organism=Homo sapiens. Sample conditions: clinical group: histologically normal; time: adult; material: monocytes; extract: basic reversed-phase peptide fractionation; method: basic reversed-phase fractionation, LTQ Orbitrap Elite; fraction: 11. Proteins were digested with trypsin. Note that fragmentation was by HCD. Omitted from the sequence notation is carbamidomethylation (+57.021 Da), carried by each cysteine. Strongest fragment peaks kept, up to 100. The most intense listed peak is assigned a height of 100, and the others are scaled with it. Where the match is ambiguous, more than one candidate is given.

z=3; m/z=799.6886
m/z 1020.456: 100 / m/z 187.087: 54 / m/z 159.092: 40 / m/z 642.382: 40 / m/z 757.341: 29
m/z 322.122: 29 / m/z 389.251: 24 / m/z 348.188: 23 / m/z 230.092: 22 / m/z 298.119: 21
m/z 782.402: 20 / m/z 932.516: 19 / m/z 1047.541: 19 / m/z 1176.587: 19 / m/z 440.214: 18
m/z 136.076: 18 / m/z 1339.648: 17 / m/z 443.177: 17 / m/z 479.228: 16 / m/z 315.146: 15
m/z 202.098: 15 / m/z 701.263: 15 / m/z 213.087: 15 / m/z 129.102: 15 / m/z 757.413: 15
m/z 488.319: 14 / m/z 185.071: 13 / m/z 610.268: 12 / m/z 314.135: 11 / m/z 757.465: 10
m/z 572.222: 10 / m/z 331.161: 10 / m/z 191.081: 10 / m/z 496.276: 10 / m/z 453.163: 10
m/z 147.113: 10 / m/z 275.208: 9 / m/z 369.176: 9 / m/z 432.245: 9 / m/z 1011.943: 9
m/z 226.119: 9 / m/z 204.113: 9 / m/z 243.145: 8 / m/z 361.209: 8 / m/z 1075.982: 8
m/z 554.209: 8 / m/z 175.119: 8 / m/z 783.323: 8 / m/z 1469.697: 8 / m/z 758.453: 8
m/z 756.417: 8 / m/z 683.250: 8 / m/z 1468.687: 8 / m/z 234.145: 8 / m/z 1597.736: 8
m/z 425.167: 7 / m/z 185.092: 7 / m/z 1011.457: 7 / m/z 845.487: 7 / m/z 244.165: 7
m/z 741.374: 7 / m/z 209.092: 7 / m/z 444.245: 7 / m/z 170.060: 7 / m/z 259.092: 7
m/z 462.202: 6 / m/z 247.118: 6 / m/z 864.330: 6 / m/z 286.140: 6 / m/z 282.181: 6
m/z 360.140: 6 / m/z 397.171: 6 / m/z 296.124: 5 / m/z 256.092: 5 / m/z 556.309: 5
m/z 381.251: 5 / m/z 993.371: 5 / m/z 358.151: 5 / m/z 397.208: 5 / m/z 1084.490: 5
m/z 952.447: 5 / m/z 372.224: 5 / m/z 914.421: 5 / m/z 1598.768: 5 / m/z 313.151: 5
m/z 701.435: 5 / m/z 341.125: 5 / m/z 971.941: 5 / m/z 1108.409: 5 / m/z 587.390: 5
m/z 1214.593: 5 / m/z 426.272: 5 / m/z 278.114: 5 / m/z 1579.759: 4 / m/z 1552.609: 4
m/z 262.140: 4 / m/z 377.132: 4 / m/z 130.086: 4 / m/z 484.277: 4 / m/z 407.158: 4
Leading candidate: (carb)-WQPDTEEEYEDSSGNVVNKK
Estimated confidence: 99%
Modifications: carbamylation on the N-terminus
Intensity explained: 44%
Organism: Homo sapiens
Marked peaks:
y1-H2O 129.102
y1-NH3 130.086
immonium Y 136.076
y1 147.113
immonium W 159.092
a1 202.098
b1 230.092
y2 275.208
int. PDT-H2O 296.124
int. PDT 314.135
b2-NH3 341.125
b2 358.151
int. TEE 360.140
y3-NH3 372.224
y3 389.251
int. PDTE 443.177
y4 488.319
int. PDTEE 572.222
y5 587.390
int. PDTEEE 701.263
y6 701.435
y7 758.453
y8 845.487
y16++ 914.421
y9 932.516
y17++ 971.941
y18-H2O++ 1011.457
y18-NH3++ 1011.943
y18++ 1020.456
y10 1047.541
y19-NH3++ 1075.982
y19++ 1084.490
y11 1176.587
y12 1339.648
y13 1468.687
y13 isotope 1469.697
y14 1597.736